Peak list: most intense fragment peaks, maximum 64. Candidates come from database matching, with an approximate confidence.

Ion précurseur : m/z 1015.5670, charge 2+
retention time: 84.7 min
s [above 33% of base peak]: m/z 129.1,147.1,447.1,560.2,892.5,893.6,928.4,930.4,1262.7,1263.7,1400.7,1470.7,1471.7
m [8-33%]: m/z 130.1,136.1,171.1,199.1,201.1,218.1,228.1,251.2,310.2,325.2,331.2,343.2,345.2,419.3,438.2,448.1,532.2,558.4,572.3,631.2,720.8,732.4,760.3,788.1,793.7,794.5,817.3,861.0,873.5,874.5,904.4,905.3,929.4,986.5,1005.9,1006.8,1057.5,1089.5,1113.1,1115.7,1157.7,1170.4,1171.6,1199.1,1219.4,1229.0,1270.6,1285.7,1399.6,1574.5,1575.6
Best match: ATHHIAEIIELTEQLIAK
ID confidence: fair, 75%
Runners-up: ATHHIAEIIEITEQLIAK [speculative, 25%]
I/L variants: identical fragment masses.
Labelled peaks, taking the likeliest candidate:
- 129.1: y1-H2O
- 147.1: y1
- 201.1: y2-NH3
- 218.1: y2
- 310.2: b3
- 331.2: y3
- 419.3: a4
- 447.1: b4
- 532.2: a5
- 558.4: b10++
- 560.2: b5
- 572.3: y5
- 631.2: b6
- 732.4: a7
- 760.3: b7
- 861.0: y15++
- 873.5: b8
- 986.5: b9
- 1006.8: parent-H2O++
- 1115.7: b10
- 1157.7: y10
- 1270.6: y11
- 1399.6: y12
- 1470.7: y13
- 1471.7: y13 isotope

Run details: The enzyme used for digestion was trypsin. The instrument was Orbitrap Fusion, and the fragmentation method was HCD. MS2 resolution: low (0.5 m/z tolerance).